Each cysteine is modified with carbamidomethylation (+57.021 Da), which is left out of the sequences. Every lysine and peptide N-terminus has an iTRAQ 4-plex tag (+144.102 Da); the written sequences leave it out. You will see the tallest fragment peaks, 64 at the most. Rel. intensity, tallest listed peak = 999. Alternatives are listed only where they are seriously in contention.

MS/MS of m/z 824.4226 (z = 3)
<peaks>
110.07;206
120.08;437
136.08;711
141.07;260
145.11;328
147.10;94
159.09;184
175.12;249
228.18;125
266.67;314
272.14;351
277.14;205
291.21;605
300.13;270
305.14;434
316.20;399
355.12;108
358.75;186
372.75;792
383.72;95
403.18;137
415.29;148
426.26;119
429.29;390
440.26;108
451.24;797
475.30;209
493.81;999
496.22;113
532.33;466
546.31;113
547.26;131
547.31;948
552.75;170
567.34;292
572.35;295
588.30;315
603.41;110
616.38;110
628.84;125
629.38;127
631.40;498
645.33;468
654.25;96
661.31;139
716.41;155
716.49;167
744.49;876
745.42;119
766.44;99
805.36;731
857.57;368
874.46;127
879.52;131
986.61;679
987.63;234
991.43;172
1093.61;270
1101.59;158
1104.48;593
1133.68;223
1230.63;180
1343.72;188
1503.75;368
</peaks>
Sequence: KDVILQDDDVECTMTEK
Confidence: 90%
Could also be: none
Formula: C95[13C]9H175N24[15N]3O37S2 | Mass error: +6.6 ppm | Explained intensity: 27% | Protein: Protein kinase C eta type (Prkch, P23298) | Order taken from the database: K1-D2, Q6-E16
Peak identities: 291.21 is y1; 532.33 is b2; 266.67 is b2^2; 631.40 is b3; 316.20 is b3^2; 744.49 is b4; 372.75 is b4^2; 857.57 is b5; 429.29 is b5^2; 603.41 is a3; 716.49 is a4; 145.11 is intact tag

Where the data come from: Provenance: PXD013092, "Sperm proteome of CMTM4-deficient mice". Species: Mus musculus. Sample conditions: material: sperm; itraq mix: Cmtm4 knockout and wild type. Cleavage enzyme: trypsin. The data come from Q Exactive.